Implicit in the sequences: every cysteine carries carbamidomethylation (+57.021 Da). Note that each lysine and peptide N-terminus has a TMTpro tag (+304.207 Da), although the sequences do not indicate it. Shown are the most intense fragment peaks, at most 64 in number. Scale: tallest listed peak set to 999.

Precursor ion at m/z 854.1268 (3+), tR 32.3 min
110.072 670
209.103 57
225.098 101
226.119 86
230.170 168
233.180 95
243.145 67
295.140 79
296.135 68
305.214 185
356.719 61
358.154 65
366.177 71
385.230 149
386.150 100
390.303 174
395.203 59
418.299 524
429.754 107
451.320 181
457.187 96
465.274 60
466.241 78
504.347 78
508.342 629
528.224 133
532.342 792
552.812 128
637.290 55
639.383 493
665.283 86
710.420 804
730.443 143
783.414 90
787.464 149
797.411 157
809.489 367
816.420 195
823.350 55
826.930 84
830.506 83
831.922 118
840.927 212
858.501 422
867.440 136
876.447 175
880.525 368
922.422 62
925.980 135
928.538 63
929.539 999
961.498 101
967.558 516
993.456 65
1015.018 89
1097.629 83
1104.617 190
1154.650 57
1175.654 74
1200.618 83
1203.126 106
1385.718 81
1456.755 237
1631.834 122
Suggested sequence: LNPTGAAPAGCAAHSAVAMGK, confident
PTMs: only the fixed ones | Mass error: +1.5 ppm | Share of listed intensity explained: 86% | Cleavages seen: 17 of 20 | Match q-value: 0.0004 | Protein match: Rab9 effector protein with kelch motifs (RABEPK, Q7Z6M1) | Location: 233-253 | Protein's organism: Homo sapiens
Assignments: 110.072 = imm. H | 209.103 = AH internal | 225.098 = HS internal | 226.119 = PAG internal | 296.135 = AHS internal | 305.214 = intact tag | 386.150 = PAGC internal | 390.303 = a(1) | 395.203 = HSAV internal | 418.299 = b(1) | 451.320 = y(1) | 457.187 = PAGCA internal | 504.347 = a(2) | 508.342 = y(2) | 528.224 = PAGCAA internal | 532.342 = b(2) | 552.812 = y(8) 2+ | 639.383 = y(3) | 710.420 = y(4) | 730.443 = b(4) | 787.464 = b(5) | 797.411 = b(14) 2+ | 809.489 = y(5) | 816.420 = y(14) 2+ | 830.506 = a(6) | 831.922 = b(15)-H2O 2+ | 840.927 = b(15) 2+ | 858.501 = b(6) | 867.440 = b(16)-H2O 2+ | 876.447 = b(16) 2+ | 880.525 = y(6) | 925.980 = b(17) 2+ | 929.539 = b(7) | 961.498 = b(18) 2+ | 967.558 = y(7) | 1015.018 = y(19) 2+ | 1097.629 = b(9) | 1104.617 = y(8) | 1154.650 = b(10) | 1175.654 = y(9) | 1385.718 = b(12) | 1456.755 = b(13) | 1631.834 = y(14)

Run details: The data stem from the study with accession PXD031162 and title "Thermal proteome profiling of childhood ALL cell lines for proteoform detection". Species: Homo sapiens. Conditions of this sample: material: cells; health: childhood B cell precursor acute lymphoblastic leukemia; extract: soluble protein after heat treatment; fraction: 56. The sample was digested using trypsin. Recorded with HCD fragmentation (instrument: Q Exactive HF).